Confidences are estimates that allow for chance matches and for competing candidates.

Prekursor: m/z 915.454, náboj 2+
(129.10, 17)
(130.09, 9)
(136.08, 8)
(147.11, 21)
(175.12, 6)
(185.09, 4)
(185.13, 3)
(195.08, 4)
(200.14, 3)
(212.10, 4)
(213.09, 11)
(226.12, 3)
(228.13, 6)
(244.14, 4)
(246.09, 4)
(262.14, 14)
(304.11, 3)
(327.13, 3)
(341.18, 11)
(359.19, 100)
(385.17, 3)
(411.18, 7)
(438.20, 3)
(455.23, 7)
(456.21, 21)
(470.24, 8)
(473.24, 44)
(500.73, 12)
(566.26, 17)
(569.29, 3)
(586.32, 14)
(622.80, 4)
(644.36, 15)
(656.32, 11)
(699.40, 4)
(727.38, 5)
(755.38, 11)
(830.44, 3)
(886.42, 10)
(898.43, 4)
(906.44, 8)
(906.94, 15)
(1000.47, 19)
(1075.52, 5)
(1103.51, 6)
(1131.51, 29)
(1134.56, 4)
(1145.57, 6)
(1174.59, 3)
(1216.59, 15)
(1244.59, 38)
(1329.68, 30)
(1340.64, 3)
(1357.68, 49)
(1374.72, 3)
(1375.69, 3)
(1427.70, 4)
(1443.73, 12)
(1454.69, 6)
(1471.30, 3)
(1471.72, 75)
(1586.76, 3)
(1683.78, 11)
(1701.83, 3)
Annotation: 147.11 [y1 +K] | 262.14 [y2 +D] | 359.19 [y3 +P] | 473.24 [y4 +N] | 586.32 [y5 +I] | 699.40 [y6 +I] | 830.44 [y7 +M] | 1075.52 [y9 +MN] | 1174.59 [y10 +V] | 1586.76 [y13 +PEW] | 244.14 [b2 +RS] | 470.24 [b4 +PE] | 656.32 [b5 +W] | 755.38 [b6 +V] | 886.42 [b7 +M] | 1000.47 [b8 +N] | 500.73 [b8++] | 1131.51 [b9 +M] | 566.26 [b9++] | 1244.59 [b10 +I] | 622.80 [b10++] | 1357.68 [b11 +I] | 1471.72 [b12 +N] | 1683.78 [b14 +PD] | 129.10 [y1-H2O] | 130.09 [y1-NH3] | 341.18 [y3-H2O] | 455.23 [y4-H2O] | 456.21 [y4-NH3] | 569.29 [y5-NH3] | 1340.64 [b11-NH3] | 1454.69 [b12-NH3] | 1103.51 [a9] | 1216.59 [a10] | 1329.68 [a11] | 1443.73 [a12] | 906.44 [precursor-H2O++] | 906.94 [precursor-NH3++] | 185.09 [int. SP] | 200.14 [int. IN-CO] | 212.10 [int. NP] | 213.09 [int. PD] | 228.13 [int. IN] | 246.09 [int. MN] | 327.13 [int. NPD]
Proposed sequence: RSPEWVMNMIINPDK, 99%
Modified residues: none
Monoisotopic mass: 1828.8964 Da
Matched intensity: 89%
Backbone bonds with an ion: 12 of 14
Residues whose order the peaks leave open: R1-S2, P3-E4

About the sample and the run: The sample under study is from Maribacter sp. MAR_2009_72. Experimental condition: strain: MAR_2009_72 (DSM 29384); material: cells; medium: HaHa_100V with 0.3 g/L casamino acids; treatment: galactose; dose: 2 g/L; time: harvest at OD600 0.25. Cleaved with trypsin. Fragmentation was carried out by HCD, with Q Exactive HF as the instrument.